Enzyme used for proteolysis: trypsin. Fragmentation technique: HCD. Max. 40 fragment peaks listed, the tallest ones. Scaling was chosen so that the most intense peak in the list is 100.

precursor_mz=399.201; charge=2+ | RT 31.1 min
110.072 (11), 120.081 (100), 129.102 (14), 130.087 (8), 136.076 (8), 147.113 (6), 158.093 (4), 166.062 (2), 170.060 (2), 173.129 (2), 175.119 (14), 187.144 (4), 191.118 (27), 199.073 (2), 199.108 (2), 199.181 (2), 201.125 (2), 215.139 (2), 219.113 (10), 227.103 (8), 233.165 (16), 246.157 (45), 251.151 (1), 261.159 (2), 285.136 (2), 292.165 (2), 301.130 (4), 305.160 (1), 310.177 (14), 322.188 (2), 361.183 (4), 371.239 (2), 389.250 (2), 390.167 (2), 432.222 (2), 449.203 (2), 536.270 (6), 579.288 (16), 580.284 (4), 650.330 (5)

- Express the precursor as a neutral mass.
  Subtract 1.00728 from the m/z and multiply the result by 2: 796.387 Da.

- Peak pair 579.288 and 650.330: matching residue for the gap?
  They sit 71.042 apart, and that matches alanine (A) (residue mass 71.037).

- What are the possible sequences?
  FAFADAR
ID confidence: confident, 99%

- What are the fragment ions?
  imm F 120.081; y1-NH3 158.093; y1 175.119; a2 191.118; b2 219.113; y2 246.157; y3 361.183; y4 432.222; y5 579.288; y6 650.330

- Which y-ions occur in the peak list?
  y1, y2, y3, y4, y5 and y6.

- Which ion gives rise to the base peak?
  At m/z 120.081: imm F, corresponding to the immonium ion of phenylalanine.

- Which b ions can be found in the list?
  b2.